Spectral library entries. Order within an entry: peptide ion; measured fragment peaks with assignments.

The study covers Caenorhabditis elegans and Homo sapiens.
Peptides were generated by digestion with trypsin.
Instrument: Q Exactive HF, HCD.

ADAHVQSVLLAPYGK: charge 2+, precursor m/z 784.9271
110.072 | 90 (imm H)
120.081 | 100
127.051 | 15
128.082 | 15
129.066 | 14
129.102 | 64 (y1-H2O+)
130.086 | 32 (y1-NH3+)
136.076 | 48 (imm Y)
141.102 | 17 (int(AP-CO))
143.119 | 13
147.113 | 48 (y1+)
152.071 | 13
155.081 | 17
169.098 | 26 (int(AP))
169.134 | 28
173.056 | 16
173.128 | 15
175.119 | 48
183.113 | 14
186.124 | 18 (y2-H2O+)
187.071 | 13 (b2+)
187.108 | 27 (y2-NH3+)
197.129 | 24
199.108 | 15
199.144 | 22
201.124 | 37
204.135 | 35 (y2+)
229.119 | 17
233.129 | 14
244.130 | 14
258.145 | 16
272.124 | 31
326.172 | 24
367.171 | 13 (a4+)
395.167 | 40 (b4+)
464.251 | 73 (y4+)
494.239 | 19 (b5+)
535.290 | 22 (y5+)
704.419 | 21
921.468 | 18 (b9+)
Est. probability: 0.99

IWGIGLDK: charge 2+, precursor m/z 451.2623
69.071 | 4
70.066 | 10
72.081 | 10
84.082 | 10 (imm K-NH3)
86.097 | 100 (imm L/I)
102.055 | 5
110.072 | 27
120.081 | 13
129.102 | 12 (y1-H2O+)
130.066 | 5
130.087 | 8 (y1-NH3+)
132.081 | 5
136.076 | 4
141.102 | 43
143.094 | 7
143.118 | 17 (int(GI-CO))
147.113 | 13 (y1+)
159.092 | 22 (imm W)
164.083 | 4
170.060 | 4
171.113 | 10 (int(GI))
175.119 | 12
181.109 | 6
187.087 | 5
188.053 | 5
199.181 | 5
209.105 | 6
228.134 | 9 (int(GIG))
262.140 | 18 (y2+)
272.176 | 17 (a2+)
288.203 | 5
300.170 | 4 (b2+)
313.223 | 4
375.223 | 4 (y3+)
386.206 | 6 (y7-NH3++)
432.245 | 14 (y4+)
577.346 | 4
602.351 | 25 (y6+)
763.413 | 4
788.429 | 10 (y7+)
Est. probability: 0.99

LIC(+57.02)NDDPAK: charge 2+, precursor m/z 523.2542
74.061 | 5
84.045 | 4
84.081 | 10 (imm K-NH3)
86.097 | 100 (imm L/I)
102.056 | 5
110.072 | 12
120.081 | 11
129.102 | 19 (y1-H2O+)
130.087 | 10 (y1-NH3+)
133.043 | 13 (imm C(cam))
136.076 | 5
143.081 | 3
147.113 | 26 (y1+)
157.134 | 6
169.098 | 5 (int(PA))
169.134 | 14
175.119 | 10
183.149 | 10
185.128 | 4
197.129 | 9
199.181 | 67 (a2+)
211.145 | 6
218.150 | 7 (y2+)
227.176 | 8 (b2+)
275.081 | 4 (int(C(+57.02)N))
294.182 | 5
295.185 | 5
315.203 | 56 (y3+)
390.110 | 3 (int(C(+57.02)ND))
430.232 | 6 (y4+)
455.248 | 3
505.135 | 10 (int(C(+57.02)NDD))
545.255 | 4 (y5+)
659.301 | 8 (y6+)
717.362 | 5
802.303 | 5 (y7-NH3+)
819.332 | 30 (y7+)
820.325 | 3
849.379 | 4
932.415 | 4 (y8+)
Est. probability: 0.99

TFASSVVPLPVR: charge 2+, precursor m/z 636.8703
101.071 | 26
110.072 | 46
120.081 | 62 (imm F)
129.103 | 22
130.087 | 12
136.076 | 29
147.113 | 25
175.119 | 29 (y1+)
181.110 | 11
185.092 | 14
185.165 | 17
199.180 | 10
201.124 | 17
203.121 | 18
209.104 | 27
221.129 | 100 (a2+)
223.108 | 13
234.145 | 15
237.123 | 15
246.156 | 10
249.123 | 52 (b2+)
262.151 | 12
298.139 | 10
304.177 | 11
320.162 | 12 (b3+)
322.187 | 12
328.188 | 11
354.215 | 15 (y3-NH3+)
371.240 | 11 (y3+)
396.206 | 10
516.295 | 11
581.378 | 56 (y5+)
599.327 | 16
680.448 | 28 (y6+)
712.416 | 12
779.522 | 13 (y7+)
825.498 | 10
866.548 | 15 (y8+)
953.579 | 26 (y9+)
1024.619 | 36 (y10+)
Est. probability: 0.99

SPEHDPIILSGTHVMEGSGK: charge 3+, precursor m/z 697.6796
147.113 | 71 (y1+)
157.097 | 49 (a2+)
183.149 | 34 (int(PI-CO))
185.092 | 50 (b2+)
204.134 | 43 (y2+)
211.144 | 51 (int(PI))
239.115 | 29 (int(TH))
253.094 | 86 (int(HD))
257.162 | 31
258.145 | 43 (int(LSG))
267.109 | 36 (int(EH))
275.171 | 28
324.228 | 28 (int(PII))
326.172 | 27 (int(DPI))
348.188 | 54 (y4+)
374.684 | 33
376.220 | 37
382.134 | 26 (int(EHD))
422.704 | 38 (y8++)
423.200 | 37
477.230 | 28 (y5+)
479.187 | 31 (int(PEHD))
489.308 | 25
545.252 | 30 (y11++)
566.221 | 100 (b5+)
608.271 | 80 (y6+)
644.253 | 28
689.319 | 35
691.679 | 26 (precursor-H2O+++)
707.341 | 58 (y7+)
762.352 | 25
763.414 | 30 (y15++)
776.359 | 73 (b7+)
844.401 | 37 (y8+)
889.452 | 59
906.346 | 50
1002.474 | 41 (y10+)
1089.502 | 82 (y11+)
1125.544 | 28
1202.583 | 44 (y12+)
Est. probability: 0.99

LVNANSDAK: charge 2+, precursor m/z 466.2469
70.066 | 16
72.081 | 36 (imm V)
74.061 | 10
84.045 | 15
84.081 | 26 (imm K-NH3)
86.097 | 98 (imm L/I)
101.072 | 19
102.055 | 9
110.072 | 36
123.117 | 22
129.066 | 10
129.102 | 27 (y1-H2O+)
130.087 | 16 (y1-NH3+)
145.061 | 8
145.098 | 9
147.113 | 25 (y1+)
158.093 | 10 (int(NA-CO))
175.119 | 27
185.165 | 90 (a2+)
186.087 | 9 (int(NA))
187.107 | 9
196.145 | 15
197.128 | 21
213.160 | 19 (b2+)
214.155 | 11
218.150 | 19 (y2+)
226.129 | 15
266.160 | 100
272.171 | 11
352.198 | 13
369.224 | 11
420.210 | 9 (y4+)
432.221 | 18
449.257 | 9
456.731 | 13
534.254 | 9 (y5+)
561.262 | 16
605.290 | 10 (y6+)
689.323 | 16
719.333 | 35 (y7+)
Est. probability: 0.99